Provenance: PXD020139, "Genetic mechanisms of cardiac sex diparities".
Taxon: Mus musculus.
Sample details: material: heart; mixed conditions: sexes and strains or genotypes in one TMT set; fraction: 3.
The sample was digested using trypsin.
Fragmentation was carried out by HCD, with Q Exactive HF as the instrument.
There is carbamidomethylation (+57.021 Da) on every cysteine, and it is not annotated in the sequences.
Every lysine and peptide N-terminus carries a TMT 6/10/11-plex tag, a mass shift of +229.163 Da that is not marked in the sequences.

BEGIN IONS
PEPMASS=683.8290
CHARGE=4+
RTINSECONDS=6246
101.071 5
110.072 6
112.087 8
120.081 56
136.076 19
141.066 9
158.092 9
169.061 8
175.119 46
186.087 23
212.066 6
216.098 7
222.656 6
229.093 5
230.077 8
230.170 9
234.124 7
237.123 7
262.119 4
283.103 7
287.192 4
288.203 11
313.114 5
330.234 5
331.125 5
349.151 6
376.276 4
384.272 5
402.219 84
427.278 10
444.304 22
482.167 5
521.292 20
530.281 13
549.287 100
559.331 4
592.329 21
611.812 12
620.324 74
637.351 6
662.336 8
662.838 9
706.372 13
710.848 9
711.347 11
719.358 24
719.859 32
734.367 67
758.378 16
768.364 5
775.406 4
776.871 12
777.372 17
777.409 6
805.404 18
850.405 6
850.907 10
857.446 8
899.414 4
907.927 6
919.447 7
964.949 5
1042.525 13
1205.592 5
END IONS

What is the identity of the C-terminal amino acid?
The residue is arginine (R).

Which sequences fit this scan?
GDFANANNFDNTYGQVSEDLRR
Match confidence: very high, 99%
Close rivals: none

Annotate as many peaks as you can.
549.287 -> b3, 402.219 -> b2, 620.324 -> b4, 734.367 -> b5, 120.081 -> imm(F), 175.119 -> y1, 719.859 -> y12^2+ iso1, 719.358 -> y12^2+, 186.087 -> int. AN, 444.304 -> y3, 592.329 -> a4, 521.292 -> a3, 136.076 -> imm(Y), 805.404 -> b6, 777.372 -> y13^2+ iso1, 758.378 -> y6-NH3, 1042.525 -> y9-NH3, 706.372 -> a5, 530.281 -> y9^2+, 611.812 -> y10^2+, 776.871 -> y13^2+, 711.347 -> y12-NH3^2+ iso1, 850.907 -> y14^2+ iso1, 427.278 -> y3-NH3, 230.170 -> tag ion, 662.838 -> y11^2+ iso1, 158.092 -> y1-NH3, 710.848 -> y12-NH3^2+, 857.446 -> y7-NH3, 230.077 -> int. DN, 112.087 -> imm(R-NH3), 662.336 -> y11^2+, 919.447 -> b7, 216.098 -> int. NT, 234.124 -> int. NF-CO, 850.405 -> y14^2+, 777.409 -> a6, 349.151 -> int. YGQ, 222.656 -> y3^2+, 331.125 -> int. DNT, 101.071 -> imm(Q), 313.114 -> int. DNT-H2O, 229.093 -> int. NN, 768.364 -> y13-NH3^2+, 1205.592 -> y10-NH3, 775.406 -> y6, 559.331 -> y4, 262.119 -> int. NF, 287.192 -> b1

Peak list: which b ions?
b1, b2, b3, b4, b5, b6 and b7.

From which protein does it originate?
Fibrinogen alpha chain (Fga, E9PV24), residues 116 to 137.